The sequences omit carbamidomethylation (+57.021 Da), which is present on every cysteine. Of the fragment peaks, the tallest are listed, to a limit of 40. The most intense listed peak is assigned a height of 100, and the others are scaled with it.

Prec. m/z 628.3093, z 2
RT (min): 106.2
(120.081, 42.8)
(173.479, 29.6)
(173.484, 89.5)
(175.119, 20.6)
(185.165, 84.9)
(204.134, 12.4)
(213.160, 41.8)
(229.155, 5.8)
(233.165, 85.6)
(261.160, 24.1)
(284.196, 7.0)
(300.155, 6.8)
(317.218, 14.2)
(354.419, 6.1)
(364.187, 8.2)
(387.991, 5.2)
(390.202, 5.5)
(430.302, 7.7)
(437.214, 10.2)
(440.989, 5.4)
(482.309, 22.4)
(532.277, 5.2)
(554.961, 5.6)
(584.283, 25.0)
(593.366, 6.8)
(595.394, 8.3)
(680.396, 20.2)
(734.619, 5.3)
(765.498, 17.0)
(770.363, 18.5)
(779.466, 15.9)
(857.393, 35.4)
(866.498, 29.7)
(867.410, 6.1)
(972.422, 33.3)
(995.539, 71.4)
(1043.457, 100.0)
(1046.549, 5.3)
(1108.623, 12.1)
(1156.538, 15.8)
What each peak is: 120.081 imm(F); 175.119 y1; 185.165 a2; 213.160 b2; 284.196 b3; 300.155 LAD internal; 437.214 y3; 584.283 y4; 770.363 y5; 857.393 y6; 972.422 y7; 1043.457 y8; 1156.538 y9
Top candidate: VLADSWFFDR
Est. probability: 99%
Other candidates: -
Formula: C60H82N14O16
Calculated mass: 1254.6033 Da
Precursor mass error: +0.6 ppm
Share of listed intensity explained: 45%
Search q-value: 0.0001
Neutral mass: 1254.604 Da
Residues whose order the peaks leave open: F8-D9
Probable second peptide in the scan: FLESVSYLLGK, 2+, precursor 628.35. Ions: 204.134 y2; 261.160 b2; 317.218 y3; 390.202 b3; 430.302 y4; 593.366 y5; 680.396 y6; 779.466 y7; 866.498 y8; 995.539 y9; 1108.623 y10

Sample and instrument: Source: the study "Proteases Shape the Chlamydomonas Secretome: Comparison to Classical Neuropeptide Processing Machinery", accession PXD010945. The sample originates from Chlamydomonas reinhardtii. Conditions of this sample: material: soluble secretome of mating gametes; extract: SDS-PAGE gel slice, tryptic digest. The digest was prepared with trypsin. Instrument: Orbitrap Fusion (fragmentation by HCD).